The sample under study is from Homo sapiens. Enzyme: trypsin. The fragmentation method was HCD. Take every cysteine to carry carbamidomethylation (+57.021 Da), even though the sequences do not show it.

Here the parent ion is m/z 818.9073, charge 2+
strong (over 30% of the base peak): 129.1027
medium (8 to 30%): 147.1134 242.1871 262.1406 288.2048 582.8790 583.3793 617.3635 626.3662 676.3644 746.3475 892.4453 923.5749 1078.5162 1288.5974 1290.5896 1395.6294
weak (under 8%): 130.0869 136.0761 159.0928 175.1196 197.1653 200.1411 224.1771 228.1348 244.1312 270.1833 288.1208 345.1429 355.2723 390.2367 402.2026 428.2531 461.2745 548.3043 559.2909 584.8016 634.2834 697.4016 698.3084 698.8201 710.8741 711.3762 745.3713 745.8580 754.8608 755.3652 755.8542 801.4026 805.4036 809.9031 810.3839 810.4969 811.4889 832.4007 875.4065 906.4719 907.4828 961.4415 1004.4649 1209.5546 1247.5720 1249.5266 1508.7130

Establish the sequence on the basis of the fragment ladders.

Neutral precursor mass: 1635.800 Da, from m/z 818.9073 at charge 2+.

y series | from C-terminus | start H2O + H+ (19.018):
y1 147.1134: +128.0956 = K
y2 262.1406: +115.0272 = D
y3 390.2367: +128.0961 = K
y4 461.2745: +71.0378 = A
y5 548.3043: +87.0298 = S
y6 676.3644: +128.0601 = Q
y7 805.4036: +129.0392 = E
y8 892.4453: +87.0417 = S
y9 1078.5162: +186.0709 = W
y10 1209.5546: +131.0384 = M
y 1395.6294: +186.0748 = perhaps W, or A + D, or E + G (order unknown)
y 1508.7130: +113.0836 = L/I
Remainder from the last y ion to MH+: 128.09 = K

b ladder from the N-terminus, baseline proton = 1.007:
b2 242.1871: +241.1798 = perhaps K + L/I (order unknown)
b 428.2531: +186.0660 = perhaps W, or A + D, or E + G (order unknown)
b 559.2909: +131.0378 = M
b 745.3713: +186.0804 = W
b 832.4007: +87.0294 = S
b 961.4415: +129.0408 = E
b 1247.5720: +286.1305 = an unread stretch
From the last b ion to the whole peptide (MH+ - H2O): 371.22 = an unread stretch

What the steps support is KL[186.0660 Da]MWSEQSAKDK; they leave the rest open. Leu and Ile weigh the same, so both are written L.

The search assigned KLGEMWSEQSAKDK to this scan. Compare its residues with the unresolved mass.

186.0660 = GE (calculated 186.064)
Whole peptide: calculated 1635.793 Da, measured 1635.800.

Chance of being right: 99%
Fragment matches: 129.1027 -> y1-H2O, 130.0869 -> y1-NH3, 147.1134 -> y1, 159.0928 -> imm W, 200.1411 -> internal AK, 224.1771 -> b2-H2O, 242.1871 -> b2, 244.1312 -> y2-H2O, 262.1406 -> y2, 345.1429 -> internal SEQ, 390.2367 -> y3, 402.2026 -> internal SAKD, 428.2531 -> b4, 461.2745 -> y4, 548.3043 -> y5, 559.2909 -> b5, 676.3644 -> y6, 698.3084 -> y12++, 745.3713 -> b6, 745.8580 -> b13++, 746.3475 -> y13-NH3++, 754.8608 -> y13++, 755.3652 -> y13++ isotope, 805.4036 -> y7, 809.9031 -> precursor-H2O++, 810.3839 -> precursor-NH3++, 832.4007 -> b7, 875.4065 -> y8-NH3, 892.4453 -> y8, 961.4415 -> b8, 1078.5162 -> y9, 1209.5546 -> y10, 1247.5720 -> b11, 1395.6294 -> y12, 1508.7130 -> y13